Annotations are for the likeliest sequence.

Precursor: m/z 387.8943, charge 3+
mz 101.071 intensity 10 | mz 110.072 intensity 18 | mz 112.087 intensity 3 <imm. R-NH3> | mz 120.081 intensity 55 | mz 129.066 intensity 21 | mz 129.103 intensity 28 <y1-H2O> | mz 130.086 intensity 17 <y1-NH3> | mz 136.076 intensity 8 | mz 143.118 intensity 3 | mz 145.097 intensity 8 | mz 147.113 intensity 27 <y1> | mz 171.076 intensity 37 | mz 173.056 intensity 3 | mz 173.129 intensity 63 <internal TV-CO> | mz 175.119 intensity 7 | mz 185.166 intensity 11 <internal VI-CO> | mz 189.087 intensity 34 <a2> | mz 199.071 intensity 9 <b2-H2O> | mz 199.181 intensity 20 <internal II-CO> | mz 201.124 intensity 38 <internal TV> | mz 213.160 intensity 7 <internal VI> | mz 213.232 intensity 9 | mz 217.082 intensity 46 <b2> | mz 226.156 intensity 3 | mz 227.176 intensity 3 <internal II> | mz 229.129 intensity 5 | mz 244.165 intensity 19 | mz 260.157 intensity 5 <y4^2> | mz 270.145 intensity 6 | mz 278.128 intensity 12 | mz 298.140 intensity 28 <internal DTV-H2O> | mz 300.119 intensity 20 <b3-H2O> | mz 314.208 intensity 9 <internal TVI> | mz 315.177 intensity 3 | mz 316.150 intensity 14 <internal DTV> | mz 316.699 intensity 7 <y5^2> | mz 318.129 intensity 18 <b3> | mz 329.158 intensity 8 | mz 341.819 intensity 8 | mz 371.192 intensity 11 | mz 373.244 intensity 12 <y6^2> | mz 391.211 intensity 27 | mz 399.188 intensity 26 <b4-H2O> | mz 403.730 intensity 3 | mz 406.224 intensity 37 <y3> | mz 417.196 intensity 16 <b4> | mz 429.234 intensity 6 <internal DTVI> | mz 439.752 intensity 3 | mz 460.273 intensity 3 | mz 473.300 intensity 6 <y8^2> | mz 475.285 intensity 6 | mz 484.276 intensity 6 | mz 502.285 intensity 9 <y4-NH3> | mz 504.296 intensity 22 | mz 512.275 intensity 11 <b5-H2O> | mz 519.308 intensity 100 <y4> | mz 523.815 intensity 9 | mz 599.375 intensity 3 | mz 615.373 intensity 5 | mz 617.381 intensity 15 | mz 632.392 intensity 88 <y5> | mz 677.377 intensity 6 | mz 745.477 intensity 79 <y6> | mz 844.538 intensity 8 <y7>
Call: TDTVIILCRK - 0.99
Molecular formula: C50H92N14O15S
Theoretical neutral mass: 1160.6587 Da
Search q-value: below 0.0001
Protein's organism: Mus musculus
Measured neutral mass: 1160.661 Da
Order taken from the database: T1-D2, C8-R9

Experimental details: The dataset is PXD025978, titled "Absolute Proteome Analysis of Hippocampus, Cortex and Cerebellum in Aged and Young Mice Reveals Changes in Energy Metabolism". Organism of origin: Mus musculus. Conditions of this sample: strain: C57BL/10J; extract: SDS lysate, MED FASP LysC and trypsin digest. The proteins were cleaved with trypsin. Acquisition details: instrument Q Exactive HF, fragmentation HCD.